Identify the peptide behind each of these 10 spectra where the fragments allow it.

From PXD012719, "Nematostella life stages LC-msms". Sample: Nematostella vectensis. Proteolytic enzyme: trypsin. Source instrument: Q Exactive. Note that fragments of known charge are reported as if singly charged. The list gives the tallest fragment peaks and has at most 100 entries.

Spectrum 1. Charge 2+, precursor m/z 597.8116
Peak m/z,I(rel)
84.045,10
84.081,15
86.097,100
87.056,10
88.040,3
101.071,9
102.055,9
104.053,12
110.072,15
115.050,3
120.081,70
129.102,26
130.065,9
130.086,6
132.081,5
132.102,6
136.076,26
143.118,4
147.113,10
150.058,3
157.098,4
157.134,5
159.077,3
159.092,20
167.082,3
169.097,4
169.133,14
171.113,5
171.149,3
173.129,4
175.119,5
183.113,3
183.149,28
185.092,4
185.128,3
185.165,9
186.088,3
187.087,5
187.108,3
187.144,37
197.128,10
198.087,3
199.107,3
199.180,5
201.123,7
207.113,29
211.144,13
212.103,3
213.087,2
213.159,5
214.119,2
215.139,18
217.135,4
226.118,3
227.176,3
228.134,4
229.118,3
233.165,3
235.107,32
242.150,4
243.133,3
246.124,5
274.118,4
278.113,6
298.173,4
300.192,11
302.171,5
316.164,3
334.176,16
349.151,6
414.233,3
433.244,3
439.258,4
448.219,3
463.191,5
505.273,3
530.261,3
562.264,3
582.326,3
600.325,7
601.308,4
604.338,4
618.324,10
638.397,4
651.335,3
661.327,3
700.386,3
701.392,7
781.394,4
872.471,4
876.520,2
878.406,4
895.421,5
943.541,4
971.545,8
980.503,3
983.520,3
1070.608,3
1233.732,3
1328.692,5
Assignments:
300.192,y3 +PIA
414.233,y4 +N
235.107,b2 +SF
334.176,b3 +V
433.244,b4 +V
618.324,b6 +NA
781.394,b7 +Y
185.128,y2-H2O
316.164,b3-H2O
530.261,b5-NH3
878.406,b8-NH3
207.113,a2
349.151,internal-NAY
448.219,internal-VNAY
463.191,internal-NAYN
86.097,Imm-L/I
87.056,Imm-N
120.081,Imm-F
136.076,Imm-Y
Match: SFVVNAYNPIA
Assignment confidence: fairly confident
Mods: none
Matched intensity: 40%
Backbone bonds with an ion: 6 of 10
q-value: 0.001
From protein: Alpha-mannosidase (NEMVEDRAFT_v1g244860, A7SFA1)
Species: Nematostella vectensis
Order taken from the database: S1-F2, N5-A6, P9-A11

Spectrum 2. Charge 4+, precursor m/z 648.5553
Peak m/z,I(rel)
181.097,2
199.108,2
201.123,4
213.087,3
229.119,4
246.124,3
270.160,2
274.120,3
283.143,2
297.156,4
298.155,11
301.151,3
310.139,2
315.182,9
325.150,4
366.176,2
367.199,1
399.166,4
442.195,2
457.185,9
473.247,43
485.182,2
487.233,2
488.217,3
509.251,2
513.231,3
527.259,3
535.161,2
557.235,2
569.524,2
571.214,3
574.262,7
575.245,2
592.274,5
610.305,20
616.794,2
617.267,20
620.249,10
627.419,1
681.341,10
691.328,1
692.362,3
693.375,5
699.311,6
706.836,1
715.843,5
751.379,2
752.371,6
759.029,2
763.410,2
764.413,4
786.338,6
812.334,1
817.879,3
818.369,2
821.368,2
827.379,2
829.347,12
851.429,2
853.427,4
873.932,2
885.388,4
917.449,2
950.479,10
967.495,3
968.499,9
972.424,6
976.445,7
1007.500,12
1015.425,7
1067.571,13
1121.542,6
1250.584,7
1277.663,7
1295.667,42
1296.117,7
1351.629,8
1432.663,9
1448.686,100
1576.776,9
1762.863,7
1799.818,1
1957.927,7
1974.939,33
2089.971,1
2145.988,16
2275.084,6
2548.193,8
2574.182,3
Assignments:
473.247,y4
610.305,y5 +H
681.341,y6 +A
853.427,y8 +TA
950.479,y9 +P
1007.500,y10 +G
1121.542,y11 +N
1250.584,y12 +E
1351.629,y13 +T
1448.686,y14 +P
1576.776,y15 +K
1762.863,y16 +W
1974.939,y18 +PD
2089.971,y19 +D
2275.084,y21 +KG
759.029,y21+++
569.524,y21++++
617.267,b5
829.347,b7 +PD
1015.425,b8 +W
821.368,b14++
616.794,y12-H2O++
715.843,y14-H2O++
1957.927,y18-NH3
181.097,internal-PT-H2O
199.108,internal-PT
213.087,internal-DP
301.151,internal-KGD
315.182,internal-WK
399.166,internal-PDW
442.195,internal-PTEN
487.233,internal-WKGD
527.259,internal-PDWK
Match: (+43.01)-SWKGDPDWKPTENGPTAAHPNSR
Assignment confidence: leaning

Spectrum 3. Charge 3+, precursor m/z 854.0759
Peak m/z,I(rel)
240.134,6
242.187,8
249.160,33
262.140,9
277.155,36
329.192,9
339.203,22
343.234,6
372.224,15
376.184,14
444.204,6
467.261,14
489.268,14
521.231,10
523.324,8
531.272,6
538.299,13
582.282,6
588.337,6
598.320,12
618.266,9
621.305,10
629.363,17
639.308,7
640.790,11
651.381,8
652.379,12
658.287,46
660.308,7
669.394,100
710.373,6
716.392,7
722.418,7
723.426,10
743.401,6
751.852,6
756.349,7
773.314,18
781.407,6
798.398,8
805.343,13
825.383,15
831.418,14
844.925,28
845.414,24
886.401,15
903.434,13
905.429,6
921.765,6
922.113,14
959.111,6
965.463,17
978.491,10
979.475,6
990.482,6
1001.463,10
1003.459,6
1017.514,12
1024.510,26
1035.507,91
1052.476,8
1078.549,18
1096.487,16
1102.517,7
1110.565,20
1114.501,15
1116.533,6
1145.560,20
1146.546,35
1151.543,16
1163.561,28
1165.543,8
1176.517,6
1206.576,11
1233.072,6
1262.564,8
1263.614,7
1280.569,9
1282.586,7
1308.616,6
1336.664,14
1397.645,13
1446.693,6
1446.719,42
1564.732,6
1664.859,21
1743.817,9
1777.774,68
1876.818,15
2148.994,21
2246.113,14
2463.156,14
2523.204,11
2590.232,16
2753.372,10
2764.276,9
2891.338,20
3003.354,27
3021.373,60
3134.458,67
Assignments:
262.140,y2 +DK
376.184,y3 +N
489.268,y4 +L
588.337,y5 +V
716.392,y6 +Q
831.418,y7 +D
978.491,y8 +F
1035.507,y9 +G
1163.561,y10 +Q
582.282,y10++
1446.719,y13 +PSV
242.187,b2 +LK
343.234,b3 +T
249.160,b5++ +PG
798.398,b8 +DAN(+0.98)
1114.501,b12
1397.645,b15 +PSV
1017.514,y9-H2O
1145.560,y10-H2O
1146.546,y10-NH3
1096.487,b12-H2O
1280.569,b14-H2O
640.790,b14-H2O++
1564.732,b17-H2O
Match: LKTPGDAN(+0.98)GDGSPSVQGFDQVLNDK
Assignment confidence: fairly confident
Mods: deamidation on N8
Matched intensity: 27%
Backbone bonds with an ion: 14 of 24
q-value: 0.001
From protein: CAP N-terminal domain-containing protein (NEMVEDRAFT_v1g241879, A7S004)
Species: Nematostella vectensis
Order taken from the database: L1-K2, P4-G5, D6-N8, G9-S12, P13-V15, D24-K25

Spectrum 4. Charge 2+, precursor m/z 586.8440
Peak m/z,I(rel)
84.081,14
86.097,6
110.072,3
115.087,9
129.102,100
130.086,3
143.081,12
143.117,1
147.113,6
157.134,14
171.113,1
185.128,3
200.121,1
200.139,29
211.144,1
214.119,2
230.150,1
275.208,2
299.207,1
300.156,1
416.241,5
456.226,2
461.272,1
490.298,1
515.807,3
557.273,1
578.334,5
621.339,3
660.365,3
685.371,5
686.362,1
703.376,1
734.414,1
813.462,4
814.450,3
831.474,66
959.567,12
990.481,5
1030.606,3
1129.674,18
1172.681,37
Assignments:
147.113,y1 +K
275.208,y2 +K
490.298,y4 +NT
621.339,y5 +M
831.474,y7 +PL
416.241,y7++
959.567,y8 +K
1030.606,y9 +A
515.807,y9++
143.081,b1 +(+43.01)-V
214.119,b2 +A
129.102,y1-H2O
130.086,y1-NH3
813.462,y7-H2O
814.450,y7-NH3
115.087,a1
578.334,precursor-NH3++
1172.681,precursor
456.226,internal-PLMN
557.273,internal-PLMNT
685.371,internal-PLMNTK
84.081,Imm-K-NH3
86.097,Imm-L/I
Match: (+43.01)-VAKPLMNTKK
Assignment confidence: fairly confident
Mods: carbamylation on the N-terminus
Matched intensity: 77%
Backbone bonds with an ion: 7 of 9
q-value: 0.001
From protein: Vitellogenin (NEMVEDRAFT_v1g205229, A7S177)
Species: Nematostella vectensis
Order taken from the database: P4-L5, N7-T8

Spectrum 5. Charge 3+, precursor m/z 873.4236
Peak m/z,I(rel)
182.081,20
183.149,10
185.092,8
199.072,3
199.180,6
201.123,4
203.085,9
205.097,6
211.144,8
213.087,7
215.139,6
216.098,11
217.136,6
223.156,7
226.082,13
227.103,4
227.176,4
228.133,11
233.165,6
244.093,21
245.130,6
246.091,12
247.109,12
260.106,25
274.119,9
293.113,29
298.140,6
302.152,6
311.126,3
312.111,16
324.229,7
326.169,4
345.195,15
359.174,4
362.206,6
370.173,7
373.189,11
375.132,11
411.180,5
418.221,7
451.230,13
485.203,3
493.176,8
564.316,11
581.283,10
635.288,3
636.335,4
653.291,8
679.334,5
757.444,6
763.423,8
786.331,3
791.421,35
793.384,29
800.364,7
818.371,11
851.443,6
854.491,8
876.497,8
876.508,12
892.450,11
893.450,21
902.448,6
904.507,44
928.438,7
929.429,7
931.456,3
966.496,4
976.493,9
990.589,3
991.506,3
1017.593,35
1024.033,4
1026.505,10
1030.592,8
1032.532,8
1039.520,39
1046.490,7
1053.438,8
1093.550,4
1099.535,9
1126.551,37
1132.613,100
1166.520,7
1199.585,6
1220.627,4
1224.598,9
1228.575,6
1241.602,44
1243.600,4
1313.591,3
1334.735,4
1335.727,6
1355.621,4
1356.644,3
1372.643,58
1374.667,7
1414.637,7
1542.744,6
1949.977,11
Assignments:
182.081,y1 +Y
311.126,y2 +E
418.221,b3 +FNR
581.283,b4 +Y
791.421,b6 +PL
904.507,b7 +I
1017.593,b8 +I
1132.613,b9 +D
1949.977,b17
293.113,y2-H2O
893.450,b16-NH3++
966.496,b17-H2O++
763.423,a6
876.508,a7
324.229,internal-PLI
326.169,internal-IDP
359.174,internal-IMN
370.173,internal-PSGQ
375.132,internal-MNE
Match: FNRYPLIIDPSGQATEFIMNEY
Assignment confidence: fairly confident
Mods: none
Matched intensity: 32%
Backbone bonds with an ion: 9 of 21
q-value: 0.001
From protein: Dynein heavy chain, cytoplasmic (NEMVEDRAFT_v1g241316, A7RXA1)
Species: Nematostella vectensis
Order taken from the database: F1-R3, P5-L6, P10-F17, I18-N20

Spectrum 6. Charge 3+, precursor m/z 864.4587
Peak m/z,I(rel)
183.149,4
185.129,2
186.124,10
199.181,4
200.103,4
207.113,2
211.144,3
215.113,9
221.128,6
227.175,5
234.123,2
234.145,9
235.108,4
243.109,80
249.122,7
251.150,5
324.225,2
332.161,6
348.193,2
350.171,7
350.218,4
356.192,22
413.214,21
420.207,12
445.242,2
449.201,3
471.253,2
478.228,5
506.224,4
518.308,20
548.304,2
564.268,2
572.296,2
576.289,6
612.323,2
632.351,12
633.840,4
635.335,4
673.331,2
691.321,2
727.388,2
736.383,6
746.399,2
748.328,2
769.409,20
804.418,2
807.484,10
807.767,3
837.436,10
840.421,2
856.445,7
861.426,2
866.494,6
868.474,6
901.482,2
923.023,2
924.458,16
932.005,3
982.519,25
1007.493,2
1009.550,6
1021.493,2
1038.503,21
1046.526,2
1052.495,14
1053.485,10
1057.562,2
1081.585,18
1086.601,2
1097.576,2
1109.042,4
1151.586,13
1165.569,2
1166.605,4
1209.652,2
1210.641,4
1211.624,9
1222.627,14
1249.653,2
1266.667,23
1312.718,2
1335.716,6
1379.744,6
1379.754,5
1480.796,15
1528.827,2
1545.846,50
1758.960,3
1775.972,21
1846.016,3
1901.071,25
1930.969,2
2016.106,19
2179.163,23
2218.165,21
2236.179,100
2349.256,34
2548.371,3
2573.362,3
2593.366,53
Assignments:
234.145,y2 +SK
420.207,y4 +GE
548.304,y5 +K
635.335,y6 +S
736.383,y7 +T
837.436,y8 +T
924.458,y9 +S
1038.503,y10 +N
1151.586,y11 +L
576.289,y11++
1222.627,y12 +A
1335.716,y13 +L
1545.846,y15 +PI
1901.071,y19
2016.106,y20 +D
2179.163,y21 +Y
2236.179,y22 +G
2349.256,y23 +L
1210.641,y24++ +A
243.109,b3 +(+43.01)-GAA
356.192,b4 +L
413.214,b5 +G
748.328,b8 +YDG
861.426,b9 +L
1046.526,b11 +GK
572.296,b12++ +P
1086.601,b22++
1021.493,y10-NH3
1528.827,y15-NH3
1081.585,y21-NH3++
2218.165,y22-H2O
1166.605,y23-NH3++
215.113,a3
183.149,internal-PI-CO
185.129,internal-AL
186.124,internal-GK
199.181,internal-IL-CO
211.144,internal-PI
227.175,internal-IL
324.225,internal-PIL
449.201,internal-LGYD
Match: (+43.01)-GAALGYDGLGKPILALNSTTSKGESK
Assignment confidence: fairly confident
Mods: carbamylation on the N-terminus
Matched intensity: 61%
Backbone bonds with an ion: 21 of 25
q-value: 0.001
From protein: Uncharacterized protein (NEMVEDRAFT_v1g237598, A7SYK6)
Species: Nematostella vectensis
Order taken from the database: G1-A2, G10-K11, G23-E24, S25-K26

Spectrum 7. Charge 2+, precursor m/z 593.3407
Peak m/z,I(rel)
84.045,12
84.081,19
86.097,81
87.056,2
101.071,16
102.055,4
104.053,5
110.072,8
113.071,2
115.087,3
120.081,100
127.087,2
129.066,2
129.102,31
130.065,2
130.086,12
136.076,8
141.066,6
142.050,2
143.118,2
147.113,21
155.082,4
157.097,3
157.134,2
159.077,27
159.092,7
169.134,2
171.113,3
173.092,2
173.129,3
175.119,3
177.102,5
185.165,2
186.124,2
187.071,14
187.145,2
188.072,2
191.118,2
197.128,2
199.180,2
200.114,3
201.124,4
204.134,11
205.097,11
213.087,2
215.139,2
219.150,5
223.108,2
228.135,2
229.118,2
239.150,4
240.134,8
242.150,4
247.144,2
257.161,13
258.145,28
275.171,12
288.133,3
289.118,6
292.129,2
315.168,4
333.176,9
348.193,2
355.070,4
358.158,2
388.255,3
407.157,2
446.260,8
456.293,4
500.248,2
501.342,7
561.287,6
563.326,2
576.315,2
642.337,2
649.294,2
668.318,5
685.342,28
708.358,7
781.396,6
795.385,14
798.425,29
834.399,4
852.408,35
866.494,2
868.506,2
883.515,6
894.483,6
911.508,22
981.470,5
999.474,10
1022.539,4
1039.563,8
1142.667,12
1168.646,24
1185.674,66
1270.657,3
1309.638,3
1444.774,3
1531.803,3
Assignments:
147.113,y1 +K
275.171,y2 +Q
388.255,y3 +I
501.342,y4 +L
200.114,b1 +(+43.01)-R
685.342,b5
798.425,b6 +L
911.508,b7 +I
1039.563,b8 +Q
129.102,y1-H2O
130.086,y1-NH3
257.161,y2-H2O
258.145,y2-NH3
668.318,b5-NH3
781.396,b6-NH3
894.483,b7-NH3
1022.539,b8-NH3
883.515,a7
1185.674,precursor
84.045,Imm-Q-NH3
84.081,Imm-K-NH3
86.097,Imm-L/I
101.071,Imm-Q
159.092,Imm-W
Match: (+43.01)-RLWADLIQK
Assignment confidence: leaning

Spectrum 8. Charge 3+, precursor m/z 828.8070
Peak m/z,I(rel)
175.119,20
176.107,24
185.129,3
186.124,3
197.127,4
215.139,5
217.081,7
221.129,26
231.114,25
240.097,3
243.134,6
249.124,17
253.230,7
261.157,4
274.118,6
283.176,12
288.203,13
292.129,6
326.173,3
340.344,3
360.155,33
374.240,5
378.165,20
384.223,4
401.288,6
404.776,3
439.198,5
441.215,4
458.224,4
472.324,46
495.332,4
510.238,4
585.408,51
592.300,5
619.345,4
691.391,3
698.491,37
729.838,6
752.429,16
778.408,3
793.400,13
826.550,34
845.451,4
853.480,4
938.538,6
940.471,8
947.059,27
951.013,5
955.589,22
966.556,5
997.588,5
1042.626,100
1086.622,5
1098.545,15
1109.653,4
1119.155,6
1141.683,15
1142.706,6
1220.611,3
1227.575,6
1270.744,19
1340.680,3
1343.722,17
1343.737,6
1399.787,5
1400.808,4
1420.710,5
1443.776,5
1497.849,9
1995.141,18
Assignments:
175.119,y1 +R
288.203,y2 +L
401.288,y3 +L
472.324,y4 +A
585.408,y5 +I
698.491,y6 +L
826.550,y7 +Q
955.589,y8 +E
1042.626,y9 +S
1141.683,y10 +V
1270.744,y11 +E
1497.849,y13 +VQ
947.059,y16++ +PK(+57.02)I
997.588,y17++ +T
249.124,b2 +FT
378.165,b3 +E
592.300,b5 +IT
1086.622,b9
1343.722,b11 +QE
691.391,y12-NH3++
1109.653,y19-H2O++
231.114,b2-H2O
360.155,b3-H2O
221.129,a2
185.129,internal-IA
197.127,internal-IT-H2O
215.139,internal-IT
217.081,internal-SE
243.134,internal-EI
283.176,internal-PK(+57.02)
384.223,internal-TPK(+57.02)
458.224,internal-SEQL
495.332,internal-PK(+57.02)IV
752.429,internal-PK(+57.02)IVQE
Match: FTEITPK(+57.02)IVQEVSEQLIALLR
Assignment confidence: leaning

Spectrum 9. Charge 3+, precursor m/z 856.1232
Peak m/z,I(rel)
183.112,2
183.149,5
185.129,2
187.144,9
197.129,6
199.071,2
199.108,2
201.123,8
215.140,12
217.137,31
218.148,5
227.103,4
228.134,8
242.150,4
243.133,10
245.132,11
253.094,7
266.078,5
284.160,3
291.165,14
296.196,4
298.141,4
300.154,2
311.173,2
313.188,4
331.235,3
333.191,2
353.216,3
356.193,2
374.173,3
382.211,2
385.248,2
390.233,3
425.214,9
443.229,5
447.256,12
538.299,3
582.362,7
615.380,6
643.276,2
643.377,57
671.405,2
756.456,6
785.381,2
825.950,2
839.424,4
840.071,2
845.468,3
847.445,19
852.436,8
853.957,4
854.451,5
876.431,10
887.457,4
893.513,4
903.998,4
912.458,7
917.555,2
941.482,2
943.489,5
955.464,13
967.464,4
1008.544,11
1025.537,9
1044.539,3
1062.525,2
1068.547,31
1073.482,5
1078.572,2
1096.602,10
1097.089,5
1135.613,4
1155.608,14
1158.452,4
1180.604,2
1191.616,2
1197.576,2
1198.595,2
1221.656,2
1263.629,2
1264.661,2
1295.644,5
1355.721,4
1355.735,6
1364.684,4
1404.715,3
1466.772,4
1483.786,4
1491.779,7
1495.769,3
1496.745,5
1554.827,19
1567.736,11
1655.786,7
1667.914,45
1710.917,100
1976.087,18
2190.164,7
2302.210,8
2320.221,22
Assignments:
218.148,y2 +AK
331.235,y3 +I
615.380,y6 +VNA
1491.779,y13
2190.164,y20
245.132,b2 +ML
374.173,b3 +E
201.123,y2-NH3
385.248,y4-NH3
2302.210,y21-NH3
941.482,b9-H2O
217.137,a2
Match: MLESQGLVTIKNDYQDIVNAIAK picked at isotope +3
Assignment confidence: tentative

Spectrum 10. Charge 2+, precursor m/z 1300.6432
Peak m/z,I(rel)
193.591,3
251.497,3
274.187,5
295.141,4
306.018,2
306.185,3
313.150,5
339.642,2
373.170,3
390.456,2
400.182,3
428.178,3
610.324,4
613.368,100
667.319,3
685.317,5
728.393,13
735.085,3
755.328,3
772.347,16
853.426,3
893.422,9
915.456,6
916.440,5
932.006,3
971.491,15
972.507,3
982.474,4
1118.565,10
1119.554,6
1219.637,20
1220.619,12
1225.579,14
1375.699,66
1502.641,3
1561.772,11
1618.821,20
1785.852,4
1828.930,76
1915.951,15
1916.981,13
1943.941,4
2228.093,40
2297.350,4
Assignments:
274.187,y2 +VR
613.368,y5 +PEL
728.393,y6 +D
971.491,y8 +GW
1118.565,y9 +F
1375.699,y12 +GVT
1561.772,y13 +W
1618.821,y14 +G
1828.930,y16 +PL
1915.951,y17 +S
2228.093,y20 +PSQ
373.170,b4
685.317,b7 +PSQ
772.347,b8 +S
982.474,b10 +PL
1225.579,b12 +GW
755.328,b8-NH3
295.141,internal-PSQ-H2O
313.150,internal-PSQ
400.182,internal-PSQS
428.178,internal-DPSQ
Match: SAVDPSQSPLGWGVTFGWDPELVR
Assignment confidence: fairly confident
Mods: none
Matched intensity: 79%
Backbone bonds with an ion: 11 of 23
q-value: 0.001
Order taken from the database: S1-D4, P5-Q7, P9-L10, G13-T15, G17-W18, P20-L22, V23-R24